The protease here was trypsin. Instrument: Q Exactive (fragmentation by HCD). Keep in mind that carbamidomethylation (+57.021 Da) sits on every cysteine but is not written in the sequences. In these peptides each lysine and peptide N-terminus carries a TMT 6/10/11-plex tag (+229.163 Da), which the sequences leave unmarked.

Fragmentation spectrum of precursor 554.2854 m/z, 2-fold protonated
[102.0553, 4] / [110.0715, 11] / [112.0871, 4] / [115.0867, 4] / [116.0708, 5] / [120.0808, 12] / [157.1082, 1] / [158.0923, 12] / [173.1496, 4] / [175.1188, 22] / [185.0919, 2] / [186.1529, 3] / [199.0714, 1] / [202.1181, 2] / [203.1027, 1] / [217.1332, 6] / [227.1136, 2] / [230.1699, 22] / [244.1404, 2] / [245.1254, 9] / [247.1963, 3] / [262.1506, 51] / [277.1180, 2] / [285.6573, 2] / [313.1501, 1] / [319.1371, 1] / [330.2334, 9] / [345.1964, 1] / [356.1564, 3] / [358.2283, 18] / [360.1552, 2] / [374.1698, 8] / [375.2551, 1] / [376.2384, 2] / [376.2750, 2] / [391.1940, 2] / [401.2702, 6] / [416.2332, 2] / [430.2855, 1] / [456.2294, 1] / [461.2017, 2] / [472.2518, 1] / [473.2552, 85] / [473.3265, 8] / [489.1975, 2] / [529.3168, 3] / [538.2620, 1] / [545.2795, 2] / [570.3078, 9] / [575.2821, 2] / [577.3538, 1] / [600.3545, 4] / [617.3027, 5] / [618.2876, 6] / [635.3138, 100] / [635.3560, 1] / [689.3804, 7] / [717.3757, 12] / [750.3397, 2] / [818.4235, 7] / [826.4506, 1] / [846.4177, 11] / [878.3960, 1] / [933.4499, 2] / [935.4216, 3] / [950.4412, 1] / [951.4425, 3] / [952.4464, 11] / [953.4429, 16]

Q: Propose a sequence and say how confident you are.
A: QDPFESR
Certainty: 0.99

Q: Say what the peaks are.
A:
* 102.0553 = immonium E
* 112.0871 = immonium R-NH3
* 120.0808 = immonium F
* 157.1082 = y1-H2O
* 158.0923 = y1-NH3
* 175.1188 = y1
* 230.1699 = whole tag
* 244.1404 = y2-H2O
* 245.1254 = y2-NH3
* 262.1506 = y2
* 277.1180 = int FE
* 330.2334 = a1
* 358.2283 = b1
* 360.1552 = int DPF
* 374.1698 = y3-NH3
* 391.1940 = y3
* 456.2294 = b2-NH3
* 461.2017 = int PFES
* 473.2552 = b2
* 489.1975 = int DPFE
* 538.2620 = y4
* 545.2795 = p-H2O(2+)
* 570.3078 = b3
* 617.3027 = y5-H2O
* 618.2876 = y5-NH3
* 635.3138 = y5
* 689.3804 = a4
* 717.3757 = b4
* 750.3397 = y6
* 818.4235 = a5
* 846.4177 = b5
* 933.4499 = b6

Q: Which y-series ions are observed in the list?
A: y1, y2, y3, y4, y5 and y6.